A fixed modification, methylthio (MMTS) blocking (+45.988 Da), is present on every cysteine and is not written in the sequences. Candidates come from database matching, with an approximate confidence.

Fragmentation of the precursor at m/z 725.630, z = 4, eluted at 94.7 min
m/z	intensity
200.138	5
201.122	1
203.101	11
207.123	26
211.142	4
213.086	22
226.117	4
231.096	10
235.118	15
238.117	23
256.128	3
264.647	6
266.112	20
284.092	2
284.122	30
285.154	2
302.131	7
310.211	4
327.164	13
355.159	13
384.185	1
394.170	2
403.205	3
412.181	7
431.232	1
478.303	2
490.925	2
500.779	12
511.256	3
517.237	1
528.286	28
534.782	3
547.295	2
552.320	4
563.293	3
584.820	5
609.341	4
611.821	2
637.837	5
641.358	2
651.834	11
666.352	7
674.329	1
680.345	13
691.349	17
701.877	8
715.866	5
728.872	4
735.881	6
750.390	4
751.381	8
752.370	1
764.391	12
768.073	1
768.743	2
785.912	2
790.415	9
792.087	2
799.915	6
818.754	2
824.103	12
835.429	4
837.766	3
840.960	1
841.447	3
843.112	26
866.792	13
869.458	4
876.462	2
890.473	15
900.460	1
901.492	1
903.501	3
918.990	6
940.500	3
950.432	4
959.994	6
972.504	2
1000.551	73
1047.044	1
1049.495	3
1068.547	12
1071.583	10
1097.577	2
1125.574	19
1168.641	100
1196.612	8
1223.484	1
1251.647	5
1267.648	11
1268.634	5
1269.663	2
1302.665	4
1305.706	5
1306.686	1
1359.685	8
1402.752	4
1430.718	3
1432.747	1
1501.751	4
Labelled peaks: 431.23 y3; 528.29 y4; 264.65 y4^2; 691.35 y5; 790.42 y6; 903.50 y7; 1000.55 y8; 500.78 y8^2; 1071.58 y9; 1168.64 y10; 584.82 y10^2; 1305.71 y11; 1402.75 y12; 701.88 y12^2; 959.99 y17^2; 768.07 y20^3; 824.10 y22^3; 843.11 y23^3; 866.79 y24^3; 890.47 y25^3; 231.10 b2; 302.13 b3; 511.26 y4-NH3; 785.91 y14-NH3^2; 213.09 b2-H2O; 284.12 b3-H2O; 355.16 b4-H2O; 412.18 b5-H2O; 203.10 a2; 207.12 internal PH-CO; 211.14 internal PL; 226.12 internal QP; 235.12 internal PH; 310.21 internal PLV; 403.21 internal PHPA; 478.30 internal PAPLV; 517.24 internal YPQQ; 552.32 internal PANIR; 641.36 internal PAPLVY
Plausible peptides:
* ETAAGPANIRPYAGQPHPAPLVYPQQR (confidence 99%)
PTMs: none; Chemical formula: C130H199N39O37; Calculated mass: 2898.4889 Da; Backbone bonds with an ion: 16 of 26; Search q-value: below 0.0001; From protein: Uncharacterized membrane protein TOS7 (TOS7, Q08157); Residues: 425-451

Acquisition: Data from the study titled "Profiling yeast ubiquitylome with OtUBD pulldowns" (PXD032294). The sample is from Saccharomyces cerevisiae. Sample conditions: material: whole cell lysate, affinity pulldown eluate; medium: YPD; time: mid-exponential phase. Peptides were produced with trypsin as the protease. The mass spectrometer was Q Exactive.